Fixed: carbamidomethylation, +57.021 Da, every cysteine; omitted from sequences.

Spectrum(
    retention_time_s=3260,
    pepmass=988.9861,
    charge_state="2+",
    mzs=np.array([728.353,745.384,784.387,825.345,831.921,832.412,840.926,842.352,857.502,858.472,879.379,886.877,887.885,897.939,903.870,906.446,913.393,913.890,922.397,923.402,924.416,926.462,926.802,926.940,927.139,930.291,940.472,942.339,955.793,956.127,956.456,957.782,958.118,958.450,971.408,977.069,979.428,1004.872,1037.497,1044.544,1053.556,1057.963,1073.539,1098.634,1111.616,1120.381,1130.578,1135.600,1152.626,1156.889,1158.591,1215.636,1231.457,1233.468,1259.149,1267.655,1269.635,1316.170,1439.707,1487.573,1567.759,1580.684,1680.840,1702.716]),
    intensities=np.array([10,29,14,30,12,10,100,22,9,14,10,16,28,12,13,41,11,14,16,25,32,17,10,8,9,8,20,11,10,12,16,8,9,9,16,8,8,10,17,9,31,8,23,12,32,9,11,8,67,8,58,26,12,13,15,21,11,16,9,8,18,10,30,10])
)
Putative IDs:
1) IIAVDENGQIVDGDQIMF (90%)
Modifications: none
Chemical formula: C86H137N21O30S
Calculated mass: 1975.9561 Da
Intensity explained: 26%
Source protein: Phosphoglucosamine mutase (glmM, P65704)
Protein positions: 248-265
Neutral mass: 1975.958 Da
Peptide ends: one end was not made by the enzyme
Residues whose order the peaks leave open: I1-V4, D5-Q9, G13-D14, M17-F18
Interpreted peaks: y7 825.35 | y8 924.42 | b9 940.47 | y9 1037.50 | b10 1053.56 | b11-NH3 1135.60 | b11 1152.63 | b12 1267.66 | b14 1439.71 | b15 1567.76 | y14 1580.68 | b16 1680.84

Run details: The sample analysed here came from Staphylococcus aureus. Conditions of this sample: strain: USA300 JE2; material: cells; medium: tryptic soy agar with 100 mM MgCl2; time: 24 h growth; extract: streptavidin enrichment of probe-labelled proteins. Protein digestion was performed with trypsin. Precursors were fragmented using CID; instrument: LTQ Orbitrap.